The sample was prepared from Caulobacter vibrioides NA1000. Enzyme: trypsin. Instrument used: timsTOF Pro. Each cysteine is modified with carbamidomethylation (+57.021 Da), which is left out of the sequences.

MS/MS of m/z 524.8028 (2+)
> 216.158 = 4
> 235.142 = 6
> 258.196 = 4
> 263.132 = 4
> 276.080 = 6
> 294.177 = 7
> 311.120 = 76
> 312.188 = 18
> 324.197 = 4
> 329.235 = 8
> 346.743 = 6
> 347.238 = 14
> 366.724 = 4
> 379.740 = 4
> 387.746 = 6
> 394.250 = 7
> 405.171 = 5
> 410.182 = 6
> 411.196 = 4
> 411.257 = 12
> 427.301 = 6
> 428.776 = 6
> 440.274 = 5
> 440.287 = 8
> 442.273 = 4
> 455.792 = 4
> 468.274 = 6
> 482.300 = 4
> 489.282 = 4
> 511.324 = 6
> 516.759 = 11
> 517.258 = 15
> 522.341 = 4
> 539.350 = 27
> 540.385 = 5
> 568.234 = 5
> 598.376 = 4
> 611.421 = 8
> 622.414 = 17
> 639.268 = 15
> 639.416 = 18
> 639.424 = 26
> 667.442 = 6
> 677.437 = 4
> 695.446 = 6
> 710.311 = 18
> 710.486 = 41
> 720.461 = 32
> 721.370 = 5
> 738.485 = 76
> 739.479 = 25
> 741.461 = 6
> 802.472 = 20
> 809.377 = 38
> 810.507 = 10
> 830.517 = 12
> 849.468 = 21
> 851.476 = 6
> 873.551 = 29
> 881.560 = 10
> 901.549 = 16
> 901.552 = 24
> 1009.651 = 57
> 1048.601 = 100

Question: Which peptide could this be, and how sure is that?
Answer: AKKPTLVYE, 99%

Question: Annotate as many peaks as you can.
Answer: 1048.60 -> precursor, 311.12 -> y2, 738.49 -> b7, 710.49 -> a7, 873.55 -> a8, 849.47 -> y7, 639.42 -> b6, 312.19 -> int PTL, 901.55 -> b8, 411.26 -> int PTLV, 440.29 -> int KPTL, 611.42 -> a6, 294.18 -> int PTL-H2O, 721.37 -> y6, 489.28 -> y8^2+, 442.27 -> b8-H2O^2+

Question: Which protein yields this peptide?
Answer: Outer membrane protein assembly factor BamD (bamD, Q9A6U9), residues 29 to 37.

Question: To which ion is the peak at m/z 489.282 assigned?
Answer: That peak, m/z 489.282, is y8^2+: the last 8 residues (KKPTLVYE), charge 2+.